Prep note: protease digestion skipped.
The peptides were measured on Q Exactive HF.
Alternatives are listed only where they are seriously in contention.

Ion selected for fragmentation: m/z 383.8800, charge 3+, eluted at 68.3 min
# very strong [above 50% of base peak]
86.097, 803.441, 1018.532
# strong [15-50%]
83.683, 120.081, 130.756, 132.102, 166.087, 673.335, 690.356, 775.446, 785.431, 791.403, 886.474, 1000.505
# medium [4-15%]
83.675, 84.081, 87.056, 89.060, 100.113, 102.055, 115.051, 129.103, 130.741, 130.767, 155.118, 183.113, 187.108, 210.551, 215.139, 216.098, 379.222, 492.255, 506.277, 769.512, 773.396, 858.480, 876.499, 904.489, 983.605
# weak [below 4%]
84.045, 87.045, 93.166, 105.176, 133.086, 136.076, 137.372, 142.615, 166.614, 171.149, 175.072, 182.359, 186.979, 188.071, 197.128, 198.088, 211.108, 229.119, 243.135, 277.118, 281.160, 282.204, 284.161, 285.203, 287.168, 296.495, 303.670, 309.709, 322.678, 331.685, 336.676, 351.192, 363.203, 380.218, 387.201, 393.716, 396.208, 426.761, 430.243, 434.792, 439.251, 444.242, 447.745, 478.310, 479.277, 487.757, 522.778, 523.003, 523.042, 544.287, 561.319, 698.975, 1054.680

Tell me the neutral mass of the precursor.
1148.618 Da; that is (m/z − 1.00728) times 3.

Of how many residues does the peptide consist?
The peptide has 9 residues.

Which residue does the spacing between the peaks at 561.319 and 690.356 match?
Gap: 129.037 | Match: glutamate (E) | Residue mass: 129.043

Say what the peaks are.
132.102 y1+ +L | 285.203 b2+ +KR | 561.319 b4+ +FE | 281.160 b4++ | 690.356 b5+ +E | 803.441 b6+ +L | 904.489 b7+ +T | 1018.532 b8+ +N | 229.119 y2-NH3+ | 544.287 b4-NH3+ | 673.335 b5-NH3+ | 336.676 b5-H2O++ | 785.431 b6-H2O+ | 886.474 b7-H2O+ | 775.446 a6+ | 876.499 a7+ | 197.128 int(LT-H2O) | 198.088 int(TN-H2O) | 215.139 int(LT) | 216.098 int(TN) | 243.135 int(EL) | 277.118 int(FE) | 84.045 Imm-E-H2O | 84.081 Imm-K-NH3 | 86.097 Imm-L/I | 87.056 Imm-N | 102.055 Imm-E | 120.081 Imm-F

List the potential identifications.
KRFEELTNL - 99%

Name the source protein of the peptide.
Eukaryotic translation initiation factor 3 subunit C-like protein (EIF3CL, B5ME19), residues 55 to 63 (other genes whose proteins hold it: 1).